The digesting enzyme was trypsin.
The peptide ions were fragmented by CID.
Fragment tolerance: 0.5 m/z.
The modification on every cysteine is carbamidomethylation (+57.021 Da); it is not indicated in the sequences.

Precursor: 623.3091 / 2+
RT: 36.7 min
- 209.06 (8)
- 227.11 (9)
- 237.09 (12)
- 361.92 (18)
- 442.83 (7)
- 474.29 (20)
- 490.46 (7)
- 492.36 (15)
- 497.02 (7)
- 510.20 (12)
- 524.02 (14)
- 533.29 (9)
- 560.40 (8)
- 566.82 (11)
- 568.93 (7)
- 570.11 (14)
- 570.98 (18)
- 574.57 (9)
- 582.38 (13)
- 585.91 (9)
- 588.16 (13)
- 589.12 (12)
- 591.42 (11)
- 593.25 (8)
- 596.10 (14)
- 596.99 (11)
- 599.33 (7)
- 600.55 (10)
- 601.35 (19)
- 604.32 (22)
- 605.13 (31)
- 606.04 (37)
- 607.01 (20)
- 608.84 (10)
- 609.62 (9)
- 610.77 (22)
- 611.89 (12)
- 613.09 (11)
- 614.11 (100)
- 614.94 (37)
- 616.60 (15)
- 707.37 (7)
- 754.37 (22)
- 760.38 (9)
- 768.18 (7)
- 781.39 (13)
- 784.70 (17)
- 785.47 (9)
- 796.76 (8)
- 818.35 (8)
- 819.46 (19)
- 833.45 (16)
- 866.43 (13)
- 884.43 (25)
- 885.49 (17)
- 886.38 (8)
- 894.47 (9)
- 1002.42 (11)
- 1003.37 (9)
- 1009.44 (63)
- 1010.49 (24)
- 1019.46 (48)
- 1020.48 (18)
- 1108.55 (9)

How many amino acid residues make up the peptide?
11 residues.

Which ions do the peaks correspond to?
  492.36 y(4)
  781.39 y(7)
  894.47 y(8)
  1009.44 y(9)
  1108.55 y(10)
  237.09 b(2)
  754.37 b(7)
  1002.42 b(9)
  227.11 y(2)-NH3
  474.29 y(4)-H2O
  209.06 a(2)
  614.11 prec-H2O++
  1010.49 y(9) M+1

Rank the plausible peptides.
HVDISSDFTPK
P(correct): 0.99
Other possibilities: none close

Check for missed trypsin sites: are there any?
The peptide contains none.

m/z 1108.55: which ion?
That's y(10) at m/z 1108.55, in other words the last 10 residues (VDISSDFTPK), charge 1+.

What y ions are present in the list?
y4, y7, y8, y9 and y10.